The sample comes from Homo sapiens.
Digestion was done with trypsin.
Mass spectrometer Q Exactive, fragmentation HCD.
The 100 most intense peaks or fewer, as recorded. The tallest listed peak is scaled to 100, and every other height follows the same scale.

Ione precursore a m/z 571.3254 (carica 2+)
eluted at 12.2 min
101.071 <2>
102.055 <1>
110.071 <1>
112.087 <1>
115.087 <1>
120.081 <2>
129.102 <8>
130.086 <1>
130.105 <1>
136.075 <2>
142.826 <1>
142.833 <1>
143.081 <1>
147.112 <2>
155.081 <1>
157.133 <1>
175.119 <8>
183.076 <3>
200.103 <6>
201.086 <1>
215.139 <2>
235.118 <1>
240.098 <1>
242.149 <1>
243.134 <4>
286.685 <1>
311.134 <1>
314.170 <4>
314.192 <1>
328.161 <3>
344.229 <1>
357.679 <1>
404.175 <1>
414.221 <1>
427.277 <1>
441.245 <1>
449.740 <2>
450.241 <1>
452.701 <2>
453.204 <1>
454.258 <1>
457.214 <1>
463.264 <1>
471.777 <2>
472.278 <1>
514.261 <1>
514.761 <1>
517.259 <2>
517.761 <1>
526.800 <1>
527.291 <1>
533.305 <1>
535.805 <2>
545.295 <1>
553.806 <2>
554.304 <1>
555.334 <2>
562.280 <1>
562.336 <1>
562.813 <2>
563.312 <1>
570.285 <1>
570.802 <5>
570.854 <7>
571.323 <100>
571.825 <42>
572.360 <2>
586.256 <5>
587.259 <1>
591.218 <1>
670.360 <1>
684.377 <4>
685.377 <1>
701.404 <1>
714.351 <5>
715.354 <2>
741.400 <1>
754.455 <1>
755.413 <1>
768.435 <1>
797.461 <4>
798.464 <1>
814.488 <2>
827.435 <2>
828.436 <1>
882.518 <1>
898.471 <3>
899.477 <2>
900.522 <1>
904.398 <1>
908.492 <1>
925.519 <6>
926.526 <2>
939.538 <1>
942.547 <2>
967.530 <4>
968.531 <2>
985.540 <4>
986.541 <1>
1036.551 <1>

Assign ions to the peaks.
y1 +R (175.119), y4^2 +QIR (286.685), y5 +E (701.404), y6 +L (814.488), y7 +Q (942.547), y7^2 (471.777), y8^2 +Q (535.805), b2 +AQ (200.103), b3 +Q (328.161), b4 +L (441.245), b8 (967.530), y2-NH3 (314.192), y3-NH3 (427.277), y4-NH3 (555.334), y5-NH3 (684.377), y6-NH3 (797.461), y7-NH3 (925.519), y7-NH3^2 (463.264), y8-H2O^2 (526.800), y8-NH3^2 (527.291), b2-NH3 (183.076), b3-NH3 (311.134), a8 (939.538), p-NH3^2 (562.813), p^2 (571.323), immonium Q (101.071), immonium E (102.055), immonium R-NH3 (112.087), y7^2 13C (472.278), p-NH3^2 13C (563.312), p^2 13C (571.825), y5-NH3 13C (685.377), y6-NH3 13C (798.464), y7-NH3 13C (926.526), b8 13C (968.531)

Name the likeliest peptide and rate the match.
#1 AQQLEQIRR (high)

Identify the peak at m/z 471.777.
m/z 471.777: y7^2, the last 7 residues (QLEQIRR), charge 2+.

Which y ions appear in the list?
y1, y4, y5, y6, y7 and y8.